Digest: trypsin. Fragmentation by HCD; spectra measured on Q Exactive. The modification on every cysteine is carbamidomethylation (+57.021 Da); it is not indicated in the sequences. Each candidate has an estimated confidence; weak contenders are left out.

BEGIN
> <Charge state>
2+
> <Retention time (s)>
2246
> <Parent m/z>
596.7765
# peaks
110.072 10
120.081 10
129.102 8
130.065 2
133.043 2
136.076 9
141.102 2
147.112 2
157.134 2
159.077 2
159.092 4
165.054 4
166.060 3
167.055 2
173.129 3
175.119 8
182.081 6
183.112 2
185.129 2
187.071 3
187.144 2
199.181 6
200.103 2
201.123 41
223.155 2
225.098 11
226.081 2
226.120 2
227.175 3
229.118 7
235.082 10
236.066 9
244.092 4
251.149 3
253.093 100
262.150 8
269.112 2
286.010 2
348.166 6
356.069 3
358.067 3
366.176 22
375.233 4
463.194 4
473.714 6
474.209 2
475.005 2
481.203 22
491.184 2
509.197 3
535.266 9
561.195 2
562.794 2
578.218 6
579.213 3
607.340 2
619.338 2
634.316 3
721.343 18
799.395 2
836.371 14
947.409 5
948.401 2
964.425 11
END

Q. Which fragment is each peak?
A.
ion	m/z
y1+	175.119
y2+	262.150
y3+	375.233
y4+	535.266
y5+	721.343
y6+	836.371
y7+	964.425
b2+	229.118
y7-NH3+	947.409
y7-H2O++	473.714
y7-NH3++	474.209
a2+	201.123
imm(C(cam))	133.043
imm(W)	159.092

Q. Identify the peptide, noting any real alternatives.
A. DIQDWCISR
Estimated confidence: 0.99

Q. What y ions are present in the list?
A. y1, y2, y3, y4, y5, y6 and y7.

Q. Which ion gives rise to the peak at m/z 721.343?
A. The peak at m/z 721.343 belongs to y5+, i.e. the last 5 residues (WCISR), charge 1+.

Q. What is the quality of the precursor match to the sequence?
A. The calculated m/z is 596.7744, so the error is +3.5 ppm.

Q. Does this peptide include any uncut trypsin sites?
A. Missed sites: 0.